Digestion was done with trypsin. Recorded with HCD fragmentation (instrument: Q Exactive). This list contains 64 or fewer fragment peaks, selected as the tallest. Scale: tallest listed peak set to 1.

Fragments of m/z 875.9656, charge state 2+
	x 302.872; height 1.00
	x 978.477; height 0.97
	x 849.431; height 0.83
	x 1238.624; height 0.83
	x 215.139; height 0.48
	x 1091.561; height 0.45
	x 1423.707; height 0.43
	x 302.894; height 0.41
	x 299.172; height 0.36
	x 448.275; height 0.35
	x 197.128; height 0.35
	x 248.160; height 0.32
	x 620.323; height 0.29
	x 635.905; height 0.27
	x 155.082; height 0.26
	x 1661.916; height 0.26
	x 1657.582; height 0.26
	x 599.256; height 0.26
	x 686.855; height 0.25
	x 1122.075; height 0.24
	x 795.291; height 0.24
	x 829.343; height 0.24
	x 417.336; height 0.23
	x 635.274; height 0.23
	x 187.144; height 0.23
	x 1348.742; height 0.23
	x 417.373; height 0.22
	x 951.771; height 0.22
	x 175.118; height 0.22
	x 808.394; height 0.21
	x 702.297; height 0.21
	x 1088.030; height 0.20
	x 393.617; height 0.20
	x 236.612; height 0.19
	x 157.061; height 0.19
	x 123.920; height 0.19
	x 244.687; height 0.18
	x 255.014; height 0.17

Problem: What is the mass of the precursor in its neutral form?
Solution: 1749.917 Da. Working: subtract the proton mass 1.00728 from the m/z, then multiply by 2.

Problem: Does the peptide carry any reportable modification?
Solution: No.

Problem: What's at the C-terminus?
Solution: K, that is, lysine.

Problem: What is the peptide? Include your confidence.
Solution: LTLGQFLEGTAGDSLTK
P(correct): 99%

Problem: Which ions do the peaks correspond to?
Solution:
  248.160 y2
  448.275 y4
  620.323 y6
  849.431 y9
  978.477 y10
  1091.561 y11
  1238.624 y12
  1423.707 y14
  215.139 b2
  197.128 b2-18
  187.144 a2
  299.172 LGQ internal

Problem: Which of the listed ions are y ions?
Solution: y2, y4, y6, y9, y10, y11, y12 and y14.

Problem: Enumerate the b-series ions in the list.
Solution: b2.

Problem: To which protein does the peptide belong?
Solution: Ficolin-1 (Fcn1, O70165), residues 242 to 258 (other genes whose proteins hold it: 1).

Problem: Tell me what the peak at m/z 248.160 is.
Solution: The signal at m/z 248.160 corresponds to y2, namely the last 2 residues (TK), charge 1+.